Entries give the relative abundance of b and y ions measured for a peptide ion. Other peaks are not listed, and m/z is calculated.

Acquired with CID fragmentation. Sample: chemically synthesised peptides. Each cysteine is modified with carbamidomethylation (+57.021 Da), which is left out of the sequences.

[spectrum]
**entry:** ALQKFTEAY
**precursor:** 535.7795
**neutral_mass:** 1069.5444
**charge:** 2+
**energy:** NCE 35
mass | Abund | assignment
----- | ----- | -----
182.081 | 34 | y1
185.128 | 9 | b2
253.118 | 18 | y2
313.187 | 10 | b3
382.161 | 10 | y3
409.724 | 2 | b7^2
441.282 | 7 | b4
443.719 | 42 | y7^2
445.243 | 21 | b8^2
483.209 | 7 | y4
500.261 | 4 | y8^2
588.350 | 7 | b5
630.277 | 10 | y5
689.398 | 26 | b6
758.372 | 26 | y6
818.441 | 40 | b7
886.430 | 44 | y7
889.478 | 100 | b8

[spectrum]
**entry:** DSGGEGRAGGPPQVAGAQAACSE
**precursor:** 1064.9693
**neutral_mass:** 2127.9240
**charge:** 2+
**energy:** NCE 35
mass | Abund | assignment
----- | ----- | -----
395.123 | 17 | y3
466.160 | 10 | y4
471.207 | 3 | b11^2
503.173 | 1 | b6
537.197 | 16 | y5
659.274 | 28 | b7
665.256 | 20 | y6
697.326 | 1 | b16^2
730.311 | 32 | b8
732.845 | 3 | b17^2
736.293 | 8 | y7
787.333 | 36 | b9
793.315 | 37 | y8
796.874 | 4 | b18^2
813.886 | 3 | y17^2
832.393 | 21 | b19^2
842.397 | 35 | y18^2
844.354 | 90 | b10
864.352 | 59 | y9
867.911 | 23 | b20^2
906.918 | 7 | y19^2
935.429 | 17 | y20^2
941.407 | 9 | b11
947.927 | 70 | b21^2
963.420 | 45 | y10
991.443 | 39 | b22^2
1007.456 | 16 | y22^2
1038.460 | 4 | b12
1091.479 | 2 | y11
1166.518 | 35 | b13
1188.531 | 7 | y12
1265.587 | 87 | b14
1285.584 | 76 | y13
1336.624 | 100 | b15
1342.606 | 26 | y14
1393.646 | 19 | b16
1399.627 | 30 | y15
1464.683 | 43 | b17
1470.664 | 20 | y16
1592.741 | 35 | b18
1626.765 | 2 | y17
1663.778 | 26 | b19
1683.787 | 3 | y18
1734.815 | 28 | b20

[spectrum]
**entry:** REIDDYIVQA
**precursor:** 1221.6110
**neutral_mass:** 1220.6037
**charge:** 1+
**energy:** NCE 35
mass | Abund | assignment
----- | ----- | -----
399.235 | 5 | b3
514.262 | 64 | b4
629.289 | 100 | b5
792.352 | 5 | b6
905.436 | 5 | b7
1004.505 | 4 | b8
1132.563 | 28 | b9

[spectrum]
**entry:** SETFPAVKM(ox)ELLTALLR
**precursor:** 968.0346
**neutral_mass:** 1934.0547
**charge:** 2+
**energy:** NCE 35
mass | Abund | assignment
----- | ----- | -----
472.324 | 6 | y4
573.372 | 12 | y5
686.456 | 12 | y6
732.356 | 12 | b7
735.939 | 100 | y13^2
799.540 | 12 | y7
809.473 | 29 | y14^2
860.451 | 47 | b8
924.519 | 12 | y16^2
928.583 | 18 | y8
1075.618 | 24 | y9
1203.713 | 41 | y10
1249.613 | 6 | b11
1302.781 | 12 | y11
1470.871 | 41 | y13